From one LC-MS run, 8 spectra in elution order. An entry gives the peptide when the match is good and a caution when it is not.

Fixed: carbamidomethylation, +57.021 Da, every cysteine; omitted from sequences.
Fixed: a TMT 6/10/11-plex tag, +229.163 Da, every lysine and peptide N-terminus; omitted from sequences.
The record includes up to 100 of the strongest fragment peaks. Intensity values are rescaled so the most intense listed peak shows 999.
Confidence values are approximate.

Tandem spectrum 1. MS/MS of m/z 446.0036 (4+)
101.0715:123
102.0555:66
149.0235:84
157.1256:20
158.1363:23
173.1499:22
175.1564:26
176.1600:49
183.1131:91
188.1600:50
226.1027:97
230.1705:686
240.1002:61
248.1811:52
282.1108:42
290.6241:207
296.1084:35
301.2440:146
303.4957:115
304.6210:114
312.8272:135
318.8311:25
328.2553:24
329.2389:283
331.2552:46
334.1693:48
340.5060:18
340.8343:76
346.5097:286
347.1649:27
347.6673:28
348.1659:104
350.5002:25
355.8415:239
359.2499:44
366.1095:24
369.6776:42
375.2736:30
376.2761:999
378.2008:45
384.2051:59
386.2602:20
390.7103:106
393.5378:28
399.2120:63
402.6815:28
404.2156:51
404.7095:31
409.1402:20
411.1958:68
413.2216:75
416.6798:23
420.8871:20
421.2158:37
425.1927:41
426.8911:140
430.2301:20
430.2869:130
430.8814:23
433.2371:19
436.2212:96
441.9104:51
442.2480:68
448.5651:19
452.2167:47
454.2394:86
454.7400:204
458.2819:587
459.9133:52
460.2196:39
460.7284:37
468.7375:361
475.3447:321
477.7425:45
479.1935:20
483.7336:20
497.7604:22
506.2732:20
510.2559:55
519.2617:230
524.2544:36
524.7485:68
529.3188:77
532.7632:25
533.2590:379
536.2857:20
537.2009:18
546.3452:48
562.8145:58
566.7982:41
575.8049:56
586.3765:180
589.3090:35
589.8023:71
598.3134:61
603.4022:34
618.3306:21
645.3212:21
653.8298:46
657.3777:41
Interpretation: VEAQLQELQVK, carrying a calcium ion in place of two protons (+37.947 Da) at an undetermined site [high, 90%]
Taxon: Mus musculus
Identified fragments: 376.28 = y1; 475.34 = y2; 603.40 = y3; 506.27 = y6++; 562.81 = y7++; 329.24 = b1; 458.28 = b2; 529.32 = b3; 657.38 = b4; 359.25 = y1-NH3; 586.38 = y3-NH3; 433.24 = y5-H2O++; 497.76 = y6-NH3++; 618.33 = y8-NH3++; 301.24 = a1; 430.29 = a2; 409.14 = int. LQE[Cation:Ca]; 537.20 = int. QLQE[Cation:Ca]; 101.07 = imm(Q); 102.06 = imm(E); 230.17 = cleaved tag

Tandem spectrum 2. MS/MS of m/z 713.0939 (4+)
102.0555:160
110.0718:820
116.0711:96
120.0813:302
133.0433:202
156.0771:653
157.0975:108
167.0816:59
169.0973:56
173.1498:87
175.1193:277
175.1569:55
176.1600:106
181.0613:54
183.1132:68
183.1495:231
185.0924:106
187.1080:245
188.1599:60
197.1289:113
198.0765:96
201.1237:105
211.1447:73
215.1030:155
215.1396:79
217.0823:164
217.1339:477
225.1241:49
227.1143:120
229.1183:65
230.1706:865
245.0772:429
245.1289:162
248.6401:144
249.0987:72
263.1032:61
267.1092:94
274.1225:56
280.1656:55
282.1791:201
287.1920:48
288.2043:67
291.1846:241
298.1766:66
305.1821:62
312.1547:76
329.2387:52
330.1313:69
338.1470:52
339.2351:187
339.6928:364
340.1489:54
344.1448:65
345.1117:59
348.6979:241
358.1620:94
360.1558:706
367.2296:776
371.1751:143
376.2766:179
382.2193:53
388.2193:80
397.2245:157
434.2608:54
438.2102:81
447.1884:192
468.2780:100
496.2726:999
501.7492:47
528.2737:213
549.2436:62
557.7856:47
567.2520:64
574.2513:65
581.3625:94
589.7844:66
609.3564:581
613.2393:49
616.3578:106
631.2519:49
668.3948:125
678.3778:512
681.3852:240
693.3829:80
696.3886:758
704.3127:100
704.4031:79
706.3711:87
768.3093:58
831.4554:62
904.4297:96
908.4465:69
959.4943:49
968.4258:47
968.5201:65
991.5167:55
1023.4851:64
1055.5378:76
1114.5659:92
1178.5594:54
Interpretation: HEISPFDVDEICPISLHEM[Oxidation]QAH [very high, 99%]
Taxon: Mus musculus
Identified fragments: 156.08 = y1; 227.11 = y2; 631.25 = y5; 768.31 = y6; 968.43 = y8; 1178.56 = y10; 589.78 = y10++; 367.23 = b1; 496.27 = b2; 248.64 = b2++; 609.36 = b3; 305.18 = b3++; 696.39 = b4; 348.70 = b4++; 397.22 = b5++; 1055.54 = b7; 528.27 = b7++; 338.15 = y3-NH3; 438.21 = y4-CH4SO; 567.25 = y5-CH4SO; 613.24 = y5-H2O; 704.31 = y6-CH4SO; 904.43 = y8-CH4SO; 1114.57 = y10-CH4SO; 557.79 = y10-CH4SO++; 678.38 = b4-H2O; 339.69 = b4-H2O++; 388.22 = b5-H2O++; 339.24 = a1; 468.28 = a2; 581.36 = a3; 668.39 = a4; 157.10 = int. SP-CO; 167.08 = int. SP-H2O; 183.11 = int. IS-H2O; 183.15 = int. PI-CO; 185.09 = int. SP; 187.11 = int. DV-CO; 201.12 = int. IS; 211.14 = int. PI; 215.10 = int. DV; 217.08 = int. DE-CO; 217.13 = int. PF-CO; 245.08 = int. DE; 245.13 = int. PF; 249.10 = int. HE-H2O; 263.10 = int. FD; 267.11 = int. HE; 274.12 = int. IC; 280.17 = int. ISP-H2O; 298.18 = int. ISP; 330.13 = int. DVD; 340.15 = int. DEI-H2O; 344.14 = int. VDE; 358.16 = int. DEI; 360.16 = int. PFD; 371.18 = int. ICP; 447.19 = int. SPFD; 574.25 = int. PFDVD; 102.06 = imm(E); 110.07 = imm(H); 120.08 = imm(F); 133.04 = imm(C(cam)); 230.17 = cleaved tag

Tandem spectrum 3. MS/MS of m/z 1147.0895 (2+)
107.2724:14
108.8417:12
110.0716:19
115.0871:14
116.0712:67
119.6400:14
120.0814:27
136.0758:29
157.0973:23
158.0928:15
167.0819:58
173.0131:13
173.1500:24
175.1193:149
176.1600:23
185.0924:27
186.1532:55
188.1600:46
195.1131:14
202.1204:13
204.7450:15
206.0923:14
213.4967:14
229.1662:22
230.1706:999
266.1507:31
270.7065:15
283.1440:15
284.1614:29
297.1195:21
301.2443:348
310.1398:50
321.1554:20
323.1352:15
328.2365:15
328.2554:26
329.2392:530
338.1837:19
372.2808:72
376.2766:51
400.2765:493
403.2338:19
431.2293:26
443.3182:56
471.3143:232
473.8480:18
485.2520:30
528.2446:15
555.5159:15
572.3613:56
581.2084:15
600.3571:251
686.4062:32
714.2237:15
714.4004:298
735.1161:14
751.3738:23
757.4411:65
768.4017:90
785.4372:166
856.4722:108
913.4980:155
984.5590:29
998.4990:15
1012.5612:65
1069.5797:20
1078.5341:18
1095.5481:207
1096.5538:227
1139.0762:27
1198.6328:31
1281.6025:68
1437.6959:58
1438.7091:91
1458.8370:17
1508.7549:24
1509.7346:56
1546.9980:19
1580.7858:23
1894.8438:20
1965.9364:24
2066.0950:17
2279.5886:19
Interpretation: VAAENAAGVGEPSE[Methyl]PSVFYR [high, 90%]
Taxon: Mus musculus
Identified fragments: 175.12 = y1; 338.18 = y2; 485.25 = y3; 768.40 = y6; 998.50 = y8; 1095.55 = y9; 1281.60 = y11; 1437.70 = y13; 1508.75 = y14; 329.24 = b1; 400.28 = b2; 471.31 = b3; 600.36 = b4; 714.40 = b5; 785.44 = b6; 856.47 = b7; 913.50 = b8; 1012.56 = b9; 1069.58 = b10; 1198.63 = b11; 158.09 = y1-NH3; 321.16 = y2-NH3; 751.37 = y6-NH3; 1078.53 = y9-NH3; 301.24 = a1; 372.28 = a2; 443.32 = a3; 572.36 = a4; 686.41 = a5; 757.44 = a6; 157.10 = int. GV; 167.08 = int. PS-H2O; 185.09 = int. PS; 266.15 = int. PSV-H2O; 284.16 = int. PSV; 431.23 = int. PSVF; 120.08 = imm(F); 136.08 = imm(Y); 230.17 = cleaved tag; 1096.55 = y9 isotope; 1438.71 = y13 isotope

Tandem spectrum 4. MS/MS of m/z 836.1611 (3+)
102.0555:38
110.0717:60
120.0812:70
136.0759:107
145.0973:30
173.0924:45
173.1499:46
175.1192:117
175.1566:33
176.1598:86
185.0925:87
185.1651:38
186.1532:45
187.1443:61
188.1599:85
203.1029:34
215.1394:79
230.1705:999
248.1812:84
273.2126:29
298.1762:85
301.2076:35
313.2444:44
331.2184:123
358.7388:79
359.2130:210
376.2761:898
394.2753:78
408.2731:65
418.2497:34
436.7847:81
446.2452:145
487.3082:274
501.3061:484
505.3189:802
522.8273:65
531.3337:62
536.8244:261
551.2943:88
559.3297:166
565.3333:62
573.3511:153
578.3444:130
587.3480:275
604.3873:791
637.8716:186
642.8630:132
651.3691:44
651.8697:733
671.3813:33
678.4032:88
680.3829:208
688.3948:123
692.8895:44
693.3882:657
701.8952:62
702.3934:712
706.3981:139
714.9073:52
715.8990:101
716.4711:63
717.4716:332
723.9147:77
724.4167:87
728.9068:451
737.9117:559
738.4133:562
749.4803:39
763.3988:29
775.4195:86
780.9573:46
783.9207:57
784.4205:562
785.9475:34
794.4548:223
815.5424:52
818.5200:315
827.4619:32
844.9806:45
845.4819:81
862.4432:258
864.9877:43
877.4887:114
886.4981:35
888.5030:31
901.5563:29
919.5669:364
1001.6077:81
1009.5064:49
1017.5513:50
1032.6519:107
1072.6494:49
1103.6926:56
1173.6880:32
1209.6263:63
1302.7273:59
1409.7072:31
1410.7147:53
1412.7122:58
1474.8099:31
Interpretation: EKVGEATETALTTLVEK [very high, 99%]
Taxon: Mus musculus
Identified fragments: 376.28 = y1; 505.32 = y2; 604.39 = y3; 717.47 = y4; 818.52 = y5; 919.57 = y6; 1032.65 = y7; 1103.69 = y8; 359.21 = b1; 716.47 = b2; 358.74 = b2++; 815.54 = b3; 408.27 = b3++; 436.78 = b4++; 1001.61 = b5; 501.31 = b5++; 1072.65 = b6; 536.82 = b6++; 1173.69 = b7; 587.35 = b7++; 1302.73 = b8; 651.87 = b8++; 702.39 = b9++; 1474.81 = b10; 737.91 = b10++; 794.45 = b11++; 844.98 = b12++; 487.31 = y2-H2O; 901.56 = y6-H2O; 578.34 = b7-H2O++; 642.86 = b8-H2O++; 693.39 = b9-H2O++; 728.91 = b10-H2O++; 785.95 = b11-NH3++; 886.50 = b13-H2O++; 331.22 = a1; 145.10 = int. AT-CO; 173.09 = int. AT; 185.09 = int. TT-H2O; 187.14 = int. LT-CO; 203.10 = int. TT; 215.14 = int. LT; 102.06 = imm(E); 230.17 = cleaved tag; 738.41 = b10++ isotope; 845.48 = b12++ isotope

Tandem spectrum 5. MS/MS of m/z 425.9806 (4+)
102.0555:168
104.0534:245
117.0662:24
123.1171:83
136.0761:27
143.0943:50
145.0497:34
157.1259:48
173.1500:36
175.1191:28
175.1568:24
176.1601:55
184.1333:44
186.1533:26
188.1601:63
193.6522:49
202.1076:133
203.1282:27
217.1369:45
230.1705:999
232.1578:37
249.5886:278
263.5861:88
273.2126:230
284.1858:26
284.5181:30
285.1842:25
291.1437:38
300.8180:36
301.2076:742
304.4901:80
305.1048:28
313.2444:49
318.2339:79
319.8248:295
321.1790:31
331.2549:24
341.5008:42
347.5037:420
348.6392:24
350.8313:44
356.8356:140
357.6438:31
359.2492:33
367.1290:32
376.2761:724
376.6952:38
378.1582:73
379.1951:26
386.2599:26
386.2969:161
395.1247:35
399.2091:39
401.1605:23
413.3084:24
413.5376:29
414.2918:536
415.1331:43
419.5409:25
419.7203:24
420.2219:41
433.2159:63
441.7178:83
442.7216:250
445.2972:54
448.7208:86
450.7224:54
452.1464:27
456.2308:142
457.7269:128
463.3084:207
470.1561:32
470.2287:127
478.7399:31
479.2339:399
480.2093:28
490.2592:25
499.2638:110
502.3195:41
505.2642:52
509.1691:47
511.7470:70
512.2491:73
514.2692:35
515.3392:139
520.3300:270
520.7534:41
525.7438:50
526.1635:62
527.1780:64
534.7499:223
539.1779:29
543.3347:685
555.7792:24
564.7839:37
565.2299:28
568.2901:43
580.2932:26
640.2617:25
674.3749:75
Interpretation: AIEMLGGELGSK and a calcium ion in place of two protons (+37.947 Da), position not fixed by the fragments [high, 90%]
Taxon: Mus musculus
Identified fragments: 376.28 = y1; 463.31 = y2; 232.16 = y2++; 520.33 = y3; 457.73 = y7++; 514.27 = y8++; 301.21 = b1; 414.29 = b2; 543.33 = b3; 674.37 = b4; 359.25 = y1-NH3; 445.30 = y2-H2O; 502.32 = y3-H2O; 448.72 = y7-H2O++; 505.26 = y8-H2O++; 273.21 = a1; 386.30 = a2; 515.34 = a3; 395.12 = int. LGGE[Cation:Ca]; 102.06 = imm(E); 104.05 = imm(M); 230.17 = cleaved tag

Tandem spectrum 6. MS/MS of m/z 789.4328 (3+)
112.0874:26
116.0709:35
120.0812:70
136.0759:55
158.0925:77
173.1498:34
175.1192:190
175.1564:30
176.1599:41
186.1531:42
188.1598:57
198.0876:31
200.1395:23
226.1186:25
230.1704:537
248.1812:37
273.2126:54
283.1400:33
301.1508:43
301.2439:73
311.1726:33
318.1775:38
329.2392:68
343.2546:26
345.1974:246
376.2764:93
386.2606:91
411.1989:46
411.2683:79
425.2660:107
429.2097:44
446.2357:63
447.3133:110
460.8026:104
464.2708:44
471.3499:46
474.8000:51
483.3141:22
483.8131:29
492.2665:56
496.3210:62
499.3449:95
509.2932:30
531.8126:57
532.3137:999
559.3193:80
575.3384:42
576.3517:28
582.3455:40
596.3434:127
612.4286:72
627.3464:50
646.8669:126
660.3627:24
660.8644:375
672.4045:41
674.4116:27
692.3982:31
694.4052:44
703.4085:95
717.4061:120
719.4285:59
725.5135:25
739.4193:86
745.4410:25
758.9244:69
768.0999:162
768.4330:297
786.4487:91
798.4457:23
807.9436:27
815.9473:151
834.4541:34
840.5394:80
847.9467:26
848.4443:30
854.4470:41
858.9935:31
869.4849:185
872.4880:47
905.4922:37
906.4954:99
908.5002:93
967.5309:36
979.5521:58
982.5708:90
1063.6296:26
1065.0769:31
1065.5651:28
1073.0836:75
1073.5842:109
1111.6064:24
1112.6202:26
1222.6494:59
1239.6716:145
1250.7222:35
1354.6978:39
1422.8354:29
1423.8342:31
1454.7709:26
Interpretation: DFKVDQEIM[Oxidation]NIIQE[Methyl]R [high, 90%]
Taxon: Mus musculus
Identified fragments: 175.12 = y1; 318.18 = y2; 446.24 = y3; 559.32 = y4; 672.40 = y5; 786.45 = y6; 345.20 = b1; 492.27 = b2; 425.27 = b3++; 474.80 = b4++; 1063.63 = b5; 532.31 = b5++; 596.34 = b6++; 660.86 = b7++; 717.41 = b8++; 847.95 = b10++; 158.09 = y1-NH3; 301.15 = y2-NH3; 429.21 = y3-NH3; 768.43 = y6-H2O; 869.48 = y7-CH4SO; 982.57 = y8-CH4SO; 1111.61 = y9-CH4SO; 1239.67 = y10-CH4SO; 1354.70 = y11-CH4SO; 464.27 = a2; 768.10 = p-CH4SO+++; 719.43 = int. FKVD; 112.09 = imm(R-NH3); 120.08 = imm(F); 230.17 = cleaved tag; 848.44 = b10++ isotope

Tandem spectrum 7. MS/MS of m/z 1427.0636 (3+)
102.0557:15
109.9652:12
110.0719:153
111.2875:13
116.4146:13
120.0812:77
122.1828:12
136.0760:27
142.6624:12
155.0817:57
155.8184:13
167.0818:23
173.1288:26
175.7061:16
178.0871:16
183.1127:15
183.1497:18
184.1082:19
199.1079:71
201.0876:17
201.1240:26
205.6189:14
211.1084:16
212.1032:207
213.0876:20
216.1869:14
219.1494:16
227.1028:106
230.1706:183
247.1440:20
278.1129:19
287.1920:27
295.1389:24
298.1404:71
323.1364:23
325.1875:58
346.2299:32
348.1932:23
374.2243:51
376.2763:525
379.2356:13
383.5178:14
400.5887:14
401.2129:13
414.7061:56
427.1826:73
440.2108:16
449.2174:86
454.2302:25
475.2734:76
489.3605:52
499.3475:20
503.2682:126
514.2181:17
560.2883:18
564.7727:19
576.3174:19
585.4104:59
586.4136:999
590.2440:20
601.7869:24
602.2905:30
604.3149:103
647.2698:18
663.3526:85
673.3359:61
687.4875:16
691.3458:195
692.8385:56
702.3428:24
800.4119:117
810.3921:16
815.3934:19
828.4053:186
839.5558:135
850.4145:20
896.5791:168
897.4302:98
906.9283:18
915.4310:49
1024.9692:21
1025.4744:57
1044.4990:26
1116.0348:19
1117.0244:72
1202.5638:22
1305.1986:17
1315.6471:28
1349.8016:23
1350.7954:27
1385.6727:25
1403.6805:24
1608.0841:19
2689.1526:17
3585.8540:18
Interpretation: GSETSHCFTGLSP[Oxidation]EAEYGVTVFVQTPNLEGPGVPIK [very low, 30%]; alternatively none of these [moderate, 70%]
Identified fragments: 376.28 = y1; 489.36 = y2; 586.41 = y3; 839.56 = y6; 896.58 = y7; 1349.80 = y11; 287.19 = b1; 374.22 = b2; 503.27 = b3; 604.31 = b4; 691.35 = b5; 828.41 = b6; 414.71 = b6++; 673.34 = b5-H2O; 810.39 = b6-H2O; 346.23 = a2; 475.27 = a3; 576.32 = a4; 663.35 = a5; 800.41 = a6; 155.08 = int. GP; 173.13 = int. LS-CO; 183.11 = int. LS-H2O; 184.11 = int. PN-CO; 199.11 = int. TP; 201.09 = int. SP[Oxidation]; 201.12 = int. LS; 212.10 = int. PN; 219.15 = int. VF-CO; 247.14 = int. VF; 325.19 = int. PNL; 348.19 = int. TVF; 454.23 = int. PNLE; 102.06 = imm(E); 110.07 = imm(H); 120.08 = imm(F); 136.08 = imm(Y); 230.17 = cleaved tag; 1350.80 = y11 isotope

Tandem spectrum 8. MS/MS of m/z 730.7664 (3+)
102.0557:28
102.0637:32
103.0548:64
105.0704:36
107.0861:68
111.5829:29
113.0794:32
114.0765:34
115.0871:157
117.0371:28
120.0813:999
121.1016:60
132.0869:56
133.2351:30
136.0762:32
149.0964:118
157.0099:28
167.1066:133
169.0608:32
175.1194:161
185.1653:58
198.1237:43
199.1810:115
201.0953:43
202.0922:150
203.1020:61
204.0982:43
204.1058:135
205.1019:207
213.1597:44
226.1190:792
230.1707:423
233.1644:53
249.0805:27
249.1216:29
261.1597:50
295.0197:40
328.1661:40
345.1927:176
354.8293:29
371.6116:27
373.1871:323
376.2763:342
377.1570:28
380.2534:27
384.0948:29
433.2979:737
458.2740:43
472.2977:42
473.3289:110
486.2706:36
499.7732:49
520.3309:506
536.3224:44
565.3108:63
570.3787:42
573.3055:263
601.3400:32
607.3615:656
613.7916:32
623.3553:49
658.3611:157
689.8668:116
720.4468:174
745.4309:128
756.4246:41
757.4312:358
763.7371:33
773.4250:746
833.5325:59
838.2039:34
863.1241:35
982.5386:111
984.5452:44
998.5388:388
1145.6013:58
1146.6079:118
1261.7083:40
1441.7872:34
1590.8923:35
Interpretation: IEEGVP[Oxidation]QFLVLISSGK [moderate, 70%]; alternatively none of these [very low, 30%]
Identified fragments: 376.28 = y1; 433.30 = y2; 520.33 = y3; 607.36 = y4; 720.45 = y5; 833.53 = y6; 472.30 = b2; 601.34 = b3; 658.36 = b4; 757.43 = b5; 998.54 = b7; 1145.60 = b8; 185.17 = int. LV-CO; 213.16 = int. LV; 233.16 = int. FL-CO; 261.16 = int. FL; 102.06 = imm(E); 120.08 = imm(F); 230.17 = cleaved tag

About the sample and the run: The sample originates from Mus musculus. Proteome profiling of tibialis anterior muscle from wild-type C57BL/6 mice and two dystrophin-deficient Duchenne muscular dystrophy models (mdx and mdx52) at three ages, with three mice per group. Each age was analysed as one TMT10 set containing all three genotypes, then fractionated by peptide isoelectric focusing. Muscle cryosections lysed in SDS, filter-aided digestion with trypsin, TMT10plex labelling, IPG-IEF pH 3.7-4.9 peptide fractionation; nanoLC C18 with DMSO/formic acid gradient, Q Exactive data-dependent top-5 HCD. Sample conditions: strain: C57BL/6 background; material: tibialis anterior muscle; health: mixed: healthy and Duchenne muscular dystrophy models; multiplexed genotypes: wild type, mdx, mdx52 (3 mice each); fraction: IEF fraction 48. The peptides come from proteins digested with trypsin. MS instrument: Q Exactive | fragmentation: HCD.